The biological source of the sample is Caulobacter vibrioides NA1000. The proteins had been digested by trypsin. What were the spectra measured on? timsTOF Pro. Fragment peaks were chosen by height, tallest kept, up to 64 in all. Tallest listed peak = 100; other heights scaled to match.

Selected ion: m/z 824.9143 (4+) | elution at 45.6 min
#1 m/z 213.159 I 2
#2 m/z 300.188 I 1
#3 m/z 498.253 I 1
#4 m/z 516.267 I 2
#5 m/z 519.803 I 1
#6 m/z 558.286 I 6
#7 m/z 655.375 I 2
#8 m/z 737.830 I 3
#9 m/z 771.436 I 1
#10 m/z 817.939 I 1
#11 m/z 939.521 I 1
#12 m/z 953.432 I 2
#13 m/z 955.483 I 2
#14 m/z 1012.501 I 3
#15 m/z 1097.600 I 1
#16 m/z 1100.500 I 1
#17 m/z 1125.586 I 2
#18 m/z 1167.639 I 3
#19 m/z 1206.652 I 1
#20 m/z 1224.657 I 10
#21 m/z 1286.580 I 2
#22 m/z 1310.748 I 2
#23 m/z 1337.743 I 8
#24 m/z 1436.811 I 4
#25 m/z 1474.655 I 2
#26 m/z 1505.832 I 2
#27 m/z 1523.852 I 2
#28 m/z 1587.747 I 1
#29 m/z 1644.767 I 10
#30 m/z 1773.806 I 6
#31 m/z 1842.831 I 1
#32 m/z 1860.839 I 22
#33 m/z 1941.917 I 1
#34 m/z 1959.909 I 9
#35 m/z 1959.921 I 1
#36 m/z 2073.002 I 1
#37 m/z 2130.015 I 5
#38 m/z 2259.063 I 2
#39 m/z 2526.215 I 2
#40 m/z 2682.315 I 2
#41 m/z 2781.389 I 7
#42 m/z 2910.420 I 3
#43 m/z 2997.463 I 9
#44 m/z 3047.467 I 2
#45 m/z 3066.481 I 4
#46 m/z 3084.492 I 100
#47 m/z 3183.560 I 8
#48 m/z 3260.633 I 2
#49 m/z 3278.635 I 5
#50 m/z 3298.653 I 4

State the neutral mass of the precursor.
Neutral mass: 3295.628 Da; formula: (m/z − 1.00728) × 4.

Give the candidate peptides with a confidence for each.
LVSSEVRPAVEGLVSEGLSTWFEEHPNEAK 99%

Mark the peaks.
213.16 b2, 300.19 b3, 498.25 b5-H2O, 516.27 b5, 519.80 b10^2, 558.29 y5, 737.83 y12^2, 771.44 b7, 817.94 b16-H2O^2, 939.52 b9, 953.43 y8, 1100.50 y9, 1167.64 b11, 1206.65 b12-H2O, 1224.66 b12, 1286.58 y10, 1337.74 b13, 1436.81 b14, 1474.66 y12, 1505.83 b15-H2O, 1523.85 b15, 1587.75 y13, 1644.77 y14, 1773.81 y15, 1842.83 y16-H2O, 1860.84 y16, 1959.91 y17, 2073.00 y18, 2130.02 y19, 2259.06 y20, 2526.22 y23, 2682.32 y24, 2781.39 y25, 2910.42 y26, 2997.46 y27, 3066.48 y28-H2O, 3084.49 y28, 3183.56 y29

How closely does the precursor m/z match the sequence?
The error is -2.4 ppm, given a calculated m/z of 824.9163.

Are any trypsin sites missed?
None.